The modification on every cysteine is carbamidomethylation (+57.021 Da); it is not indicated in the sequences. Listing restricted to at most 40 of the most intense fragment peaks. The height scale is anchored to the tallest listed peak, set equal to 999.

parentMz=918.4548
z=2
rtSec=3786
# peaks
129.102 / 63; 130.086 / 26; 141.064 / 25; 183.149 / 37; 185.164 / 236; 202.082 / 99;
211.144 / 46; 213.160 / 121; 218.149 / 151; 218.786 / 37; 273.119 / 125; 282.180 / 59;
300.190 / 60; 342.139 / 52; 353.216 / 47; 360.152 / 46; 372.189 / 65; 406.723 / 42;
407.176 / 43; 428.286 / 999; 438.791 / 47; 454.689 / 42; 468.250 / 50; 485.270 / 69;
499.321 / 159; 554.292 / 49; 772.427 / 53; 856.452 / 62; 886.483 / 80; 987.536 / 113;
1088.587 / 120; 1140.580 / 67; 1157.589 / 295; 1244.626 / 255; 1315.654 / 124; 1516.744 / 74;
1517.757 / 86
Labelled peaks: y2 +AK 218.149, y4 +PL 428.286, b2 +IV 213.160, b3 +S 300.190, b5 +NA 485.270, y1-H2O 129.102, y1-NH3 130.086, b3-H2O 282.180, b6-H2O 554.292, a2 185.164, internal-PL-CO 183.149, internal-SN 202.082, internal-PL 211.144, internal-SNA 273.119, internal-SNAS 360.152, internal-VSNA 372.189
Match: IVSNASCTTNCLSPLAK
Match probability: 0.90
Modified residues: only the fixed ones; Formula: C75H130N22O27S2; Mass error: +1.8 ppm; Share of listed intensity explained: 55%; Backbone bonds with an ion: 5 of 16; Protein match: Glyceraldehyde-3-phosphate dehydrogenase (Gapdhrt, S4R1W1); Position in protein: 144-160; Protein's organism: Mus musculus; Precursor neutral mass: 1834.895 Da

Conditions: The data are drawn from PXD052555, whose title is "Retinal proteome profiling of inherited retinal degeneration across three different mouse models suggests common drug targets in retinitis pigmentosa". Species of origin: Mus musculus. Conditions of this sample: material: retina; genotype: Pde6b rd10 homozygous; health: retinitis pigmentosa model; time: postnatal day 38; setting: dark rearing to postnatal day 28, then cyclic light rearing for 9 days; sex: female. The enzyme used for digestion was trypsin. Fragmentation by HCD; spectra measured on Q Exactive.